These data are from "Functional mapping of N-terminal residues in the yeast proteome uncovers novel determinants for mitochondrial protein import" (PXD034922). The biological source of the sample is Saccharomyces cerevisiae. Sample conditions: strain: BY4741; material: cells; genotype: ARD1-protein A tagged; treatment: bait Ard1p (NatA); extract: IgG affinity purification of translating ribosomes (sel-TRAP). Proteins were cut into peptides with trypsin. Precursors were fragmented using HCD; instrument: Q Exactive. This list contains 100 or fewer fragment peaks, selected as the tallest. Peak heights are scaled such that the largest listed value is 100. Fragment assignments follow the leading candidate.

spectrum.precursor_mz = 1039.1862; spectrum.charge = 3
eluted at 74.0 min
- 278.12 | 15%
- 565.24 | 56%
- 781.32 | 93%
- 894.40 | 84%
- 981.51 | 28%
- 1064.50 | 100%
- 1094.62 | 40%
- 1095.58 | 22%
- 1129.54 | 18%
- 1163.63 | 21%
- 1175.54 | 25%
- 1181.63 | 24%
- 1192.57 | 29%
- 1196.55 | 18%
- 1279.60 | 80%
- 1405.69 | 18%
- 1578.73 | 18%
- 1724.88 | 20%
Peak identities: {"565.24": "y5", "781.32": "y7", "894.40": "y8", "981.51": "b9", "1064.50": "y10", "1163.63": "b11-H2O", "1175.54": "y11-NH3", "1181.63": "b11", "1192.57": "y11", "1279.60": "y12", "1578.73": "y15"}
Best candidate: IHLGLGNFELSIENADLSQGIISESSDEK - probable
Modified residues: none
Matched intensity: 79%
Bond coverage: 9 of 28
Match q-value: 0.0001
From protein: Superkiller protein 3 (SKI3, P17883)
Position in protein: 1192-1220
Residues whose order the peaks leave open: I1-E9, L10-S11, I12-N14, A15-L17, G20-I21, S23-E24, S25-K29